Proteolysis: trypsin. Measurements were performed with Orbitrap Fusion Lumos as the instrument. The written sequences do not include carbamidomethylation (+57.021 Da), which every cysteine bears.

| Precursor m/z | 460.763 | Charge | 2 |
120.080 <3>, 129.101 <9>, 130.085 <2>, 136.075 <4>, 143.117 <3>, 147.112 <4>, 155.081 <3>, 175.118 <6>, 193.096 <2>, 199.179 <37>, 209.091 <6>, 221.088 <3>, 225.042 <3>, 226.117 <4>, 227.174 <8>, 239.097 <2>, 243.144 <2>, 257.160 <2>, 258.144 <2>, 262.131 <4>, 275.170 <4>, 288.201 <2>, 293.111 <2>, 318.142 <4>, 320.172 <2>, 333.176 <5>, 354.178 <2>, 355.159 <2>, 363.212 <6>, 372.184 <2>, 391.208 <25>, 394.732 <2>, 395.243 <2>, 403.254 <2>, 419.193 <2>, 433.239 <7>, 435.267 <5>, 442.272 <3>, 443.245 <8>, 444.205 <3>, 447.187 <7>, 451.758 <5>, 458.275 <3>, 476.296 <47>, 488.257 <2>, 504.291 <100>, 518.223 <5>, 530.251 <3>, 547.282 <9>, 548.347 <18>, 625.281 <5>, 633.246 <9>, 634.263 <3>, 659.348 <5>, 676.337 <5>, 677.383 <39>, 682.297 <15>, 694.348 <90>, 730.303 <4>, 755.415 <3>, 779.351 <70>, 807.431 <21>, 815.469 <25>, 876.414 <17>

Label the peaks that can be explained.
y1 +K 147.112 | y2 +Q 275.170 | y4 +GT 433.239 | y5 +N 547.282 | y6 +F 694.348 | y7 +I 807.431 | b2 +II 227.174 | y1-18 129.101 | y1-17 130.085 | y2-18 257.160 | y2-17 258.144 | y5-17 530.251 | y6-18 676.337 | a2 199.179 | precursor-18(2+) 451.758 | Imm-F 120.080

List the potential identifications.
IIFNGTQK - 0.99